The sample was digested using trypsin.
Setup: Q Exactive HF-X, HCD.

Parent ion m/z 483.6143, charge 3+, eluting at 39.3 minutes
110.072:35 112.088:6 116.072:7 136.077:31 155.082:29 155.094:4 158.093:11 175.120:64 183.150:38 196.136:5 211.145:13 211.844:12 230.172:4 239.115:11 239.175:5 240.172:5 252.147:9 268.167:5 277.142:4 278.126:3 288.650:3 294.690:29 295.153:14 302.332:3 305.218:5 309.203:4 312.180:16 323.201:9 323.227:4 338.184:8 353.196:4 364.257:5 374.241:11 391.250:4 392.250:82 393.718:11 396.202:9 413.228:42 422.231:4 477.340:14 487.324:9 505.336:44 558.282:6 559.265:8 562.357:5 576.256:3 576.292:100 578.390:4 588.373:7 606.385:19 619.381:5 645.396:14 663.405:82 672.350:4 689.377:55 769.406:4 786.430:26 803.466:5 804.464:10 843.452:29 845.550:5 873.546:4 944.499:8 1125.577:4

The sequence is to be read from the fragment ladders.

The 3+ precursor ion, m/z 483.6143, has neutral mass 1447.821 Da.

Starting from water plus a proton (19.018), the y series reads from the C-terminus:
y1 175.120: +156.102 = R
y2 312.180: +137.060 = H
y3 413.228: +101.048 = T
y4 576.292: +163.064 = Y
y5 689.377: +113.085 = L/I
y6 786.430: +97.053 = P
y7 843.452: +57.022 = G
y8 944.499: +101.047 = T
From the last y ion to the intact peptide (MH+): 504.33 = perhaps L/I + S, or T + V, after taking off the terminal +304.21 (order unknown)

With a proton (1.007) as the starting point, the b ladder from the N-terminus reads:
b1 392.250: +391.243 = S with the terminal +304.21
b2 505.336: +113.086 = L/I
b3 606.385: +101.049 = T
b4 663.405: +57.020 = G
b6 873.546: +210.141 = perhaps L/I + P (order unknown)

For the matched peptide, (+304.21)-SITGPLYTHR, the calculated mass is 1447.811 Da. Telling L from I takes more than these masses.

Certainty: 99%
Fragment matches: {"175.120": "y1", "312.180": "y2", "413.228": "y3", "576.292": "y4", "288.650": "y4++", "689.377": "y5", "786.430": "y6", "393.718": "y6++", "843.452": "y7", "422.231": "y7++", "944.499": "y8", "392.250": "b1", "505.336": "b2", "606.385": "b3", "663.405": "b4", "873.546": "b6", "158.093": "y1-NH3", "295.153": "y2-NH3", "396.202": "y3-NH3", "558.282": "y4-H2O", "559.265": "y4-NH3", "672.350": "y5-NH3", "769.406": "y6-NH3", "487.324": "b2-H2O", "588.373": "b3-H2O", "645.396": "b4-H2O", "364.257": "a1", "477.340": "a2", "578.390": "a3", "845.550": "a6", "155.082": "GP internal", "183.150": "PL-CO internal", "211.145": "PL internal", "239.115": "TH internal", "268.167": "GPL internal", "110.072": "Imm-H", "112.088": "Imm-R-NH3", "136.077": "Imm-Y", "305.218": "tag ion"}